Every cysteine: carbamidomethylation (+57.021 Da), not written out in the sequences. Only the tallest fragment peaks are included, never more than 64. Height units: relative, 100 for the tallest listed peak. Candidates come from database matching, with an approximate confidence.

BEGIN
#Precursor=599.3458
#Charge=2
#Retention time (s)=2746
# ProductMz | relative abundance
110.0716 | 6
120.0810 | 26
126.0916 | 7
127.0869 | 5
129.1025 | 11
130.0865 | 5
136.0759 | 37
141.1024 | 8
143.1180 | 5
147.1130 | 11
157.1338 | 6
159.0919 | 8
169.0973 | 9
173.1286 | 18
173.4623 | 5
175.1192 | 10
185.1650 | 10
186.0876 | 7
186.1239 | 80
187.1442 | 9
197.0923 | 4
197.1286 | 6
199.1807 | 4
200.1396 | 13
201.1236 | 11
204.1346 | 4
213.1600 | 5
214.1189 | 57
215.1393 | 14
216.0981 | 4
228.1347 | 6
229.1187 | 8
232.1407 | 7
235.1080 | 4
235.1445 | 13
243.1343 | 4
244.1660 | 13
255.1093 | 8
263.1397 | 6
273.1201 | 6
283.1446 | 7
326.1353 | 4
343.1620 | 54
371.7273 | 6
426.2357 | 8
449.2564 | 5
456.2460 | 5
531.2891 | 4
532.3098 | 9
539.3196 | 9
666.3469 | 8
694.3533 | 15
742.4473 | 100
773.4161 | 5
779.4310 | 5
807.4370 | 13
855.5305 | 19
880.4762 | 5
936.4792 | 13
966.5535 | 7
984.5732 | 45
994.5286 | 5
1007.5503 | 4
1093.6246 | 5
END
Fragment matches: 147.11 = y1, 204.13 = y2, 532.31 = y5, 742.45 = y7, 371.73 = y7 2+, 855.53 = y8, 984.57 = y9, 214.12 = b2, 343.16 = b3, 456.25 = b4, 129.10 = y1-H2O, 130.09 = y1-NH3, 197.09 = b2-NH3, 326.14 = b3-NH3, 186.12 = a2, 173.13 = internal LS-CO, 201.12 = internal LS, 215.14 = internal EI-CO, 216.10 = internal SQ, 229.12 = internal VE, 243.13 = internal EI, 426.24 = internal PLSQ, 539.32 = internal PLSQL
Candidates:
1) NVEIPLSQLGK: 99%
Mods: none
Theoretical neutral mass: 1196.6765 Da
Matched intensity: 59%
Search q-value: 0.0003
Observed mass: 1196.677 Da
Order taken from the database: N1-V2, P5-L6, S7-L9

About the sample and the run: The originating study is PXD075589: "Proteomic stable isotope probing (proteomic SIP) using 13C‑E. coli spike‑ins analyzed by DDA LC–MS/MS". Experimental condition: organism: mouse gut microbiome with Escherichia coli spike-in; material: feces peptides spiked with E. coli peptides; treatment: 13C-labeled E. coli peptide spike-in; dose: 2 atom% 13C. The peptides result from digestion with trypsin. How were the spectra acquired? On Orbitrap Fusion, using HCD.